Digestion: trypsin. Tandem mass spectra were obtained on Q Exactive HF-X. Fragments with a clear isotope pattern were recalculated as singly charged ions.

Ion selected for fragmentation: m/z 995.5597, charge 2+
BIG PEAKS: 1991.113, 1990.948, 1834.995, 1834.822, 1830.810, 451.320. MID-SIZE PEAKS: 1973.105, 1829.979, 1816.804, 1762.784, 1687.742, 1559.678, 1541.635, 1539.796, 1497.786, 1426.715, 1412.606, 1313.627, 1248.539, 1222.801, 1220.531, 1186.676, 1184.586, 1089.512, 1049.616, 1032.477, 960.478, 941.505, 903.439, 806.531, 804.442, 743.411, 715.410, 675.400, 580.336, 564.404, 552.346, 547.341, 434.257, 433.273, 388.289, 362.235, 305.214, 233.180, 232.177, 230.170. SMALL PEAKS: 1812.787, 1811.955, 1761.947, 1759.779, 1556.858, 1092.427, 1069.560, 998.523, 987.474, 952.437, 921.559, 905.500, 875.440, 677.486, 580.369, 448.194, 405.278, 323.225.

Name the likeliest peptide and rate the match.
#1 (tmtpro)-ELQEHGADELLK(tmtpro) - 99%

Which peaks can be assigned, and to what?
- y1, 451.320
- intact tag, 305.214
- y7, 1049.616
- b4, 804.442
- b8, 1184.586
- b1, 434.257
- b5, 941.505
- y8, 1186.676
- b9, 1313.627
- b3, 675.400
- y4, 806.531
- y2, 564.404
- b11, 1539.796
- b10, 1426.715
- b2, 547.341
- b7, 1069.560
- y3, 677.486
- y5, 921.559
- b6, 998.523
- y11, 1556.858

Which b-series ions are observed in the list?
b1, b2, b3, b4, b5, b6, b7, b8, b9, b10 and b11.

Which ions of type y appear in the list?
y1, y2, y3, y4, y5, y7, y8 and y11.